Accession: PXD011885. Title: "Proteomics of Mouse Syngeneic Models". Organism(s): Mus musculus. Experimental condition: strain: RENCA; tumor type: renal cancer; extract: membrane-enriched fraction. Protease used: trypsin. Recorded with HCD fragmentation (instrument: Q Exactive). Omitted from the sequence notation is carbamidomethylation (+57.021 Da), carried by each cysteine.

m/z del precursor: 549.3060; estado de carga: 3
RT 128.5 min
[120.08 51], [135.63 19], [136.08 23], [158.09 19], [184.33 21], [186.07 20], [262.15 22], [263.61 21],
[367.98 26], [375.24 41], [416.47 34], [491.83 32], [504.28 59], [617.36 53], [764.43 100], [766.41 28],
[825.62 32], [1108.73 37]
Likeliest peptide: NAININELFIEISR, probability 90%
Mods: none
Molecular formula: C73H120N20O23
Monoisotopic mass: 1644.8835 Da
Error: +7.7 ppm
From protein: Ras-related protein Rab-22A (Rab22a, P35285)
Species: Mus musculus
Peak labels: 262.15 y2, 375.24 y3, 504.28 y4, 617.36 y5, 764.43 y6, 766.41 y13²⁺, 158.09 a2, 120.08 immonium F